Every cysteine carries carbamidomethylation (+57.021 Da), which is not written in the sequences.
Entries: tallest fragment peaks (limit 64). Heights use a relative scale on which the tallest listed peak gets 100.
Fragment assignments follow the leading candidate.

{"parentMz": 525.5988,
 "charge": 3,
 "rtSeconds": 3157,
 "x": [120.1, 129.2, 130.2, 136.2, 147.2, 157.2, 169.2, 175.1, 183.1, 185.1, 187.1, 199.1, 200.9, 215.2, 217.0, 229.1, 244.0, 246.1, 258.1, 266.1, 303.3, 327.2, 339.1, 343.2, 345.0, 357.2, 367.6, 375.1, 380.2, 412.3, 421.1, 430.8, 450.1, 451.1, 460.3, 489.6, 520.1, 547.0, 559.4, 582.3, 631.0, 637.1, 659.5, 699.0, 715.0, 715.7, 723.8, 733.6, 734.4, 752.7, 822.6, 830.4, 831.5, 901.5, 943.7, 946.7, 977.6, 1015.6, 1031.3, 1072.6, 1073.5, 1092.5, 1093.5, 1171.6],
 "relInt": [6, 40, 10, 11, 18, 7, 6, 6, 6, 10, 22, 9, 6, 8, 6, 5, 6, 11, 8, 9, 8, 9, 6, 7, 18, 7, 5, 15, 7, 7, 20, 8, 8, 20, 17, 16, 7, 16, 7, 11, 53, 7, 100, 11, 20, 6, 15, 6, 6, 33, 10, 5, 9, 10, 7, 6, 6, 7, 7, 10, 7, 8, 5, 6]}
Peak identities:
ion	m/z
y1	147.2
y2	246.1
y3	375.1
y6++	380.2
y8	977.6
y8++	489.6
y9	1092.5
y9++	547.0
y10++	582.3
y11++	631.0
y11+++	421.1
y12++	659.5
y13++	723.8
y14++	752.7
b3	258.1
b5	412.3
y2-NH3	229.1
y3-H2O	357.2
b2 or y1-H2O	129.2
b14++ or y13-H2O++	715.0
imm(F)	120.1
y9 iso1	1093.5
Peptide candidates:
* AGEGPADAFRLDEVK (99%)
Calculated monoisotopic mass: 1573.7736 Da
Error: +0.6 ppm
Explained intensity: 54%
Bonds covered: 11 of 14
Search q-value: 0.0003
Protein: Isoleucine--tRNA ligase (ileS, A0AAX3WNY5)
Residues: 925-939
Species: Methylorubrum extorquens
Observed mass: 1573.775 Da
Residues whose order the peaks leave open: A8-F9, R10-D12

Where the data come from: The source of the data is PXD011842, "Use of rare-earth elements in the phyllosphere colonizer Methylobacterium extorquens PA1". Derived from Methylorubrum extorquens PA1. Cleavage enzyme: trypsin. Instrument used: Orbitrap Fusion. Fragmentation used: HCD. Fragment tolerance: 0.5 m/z.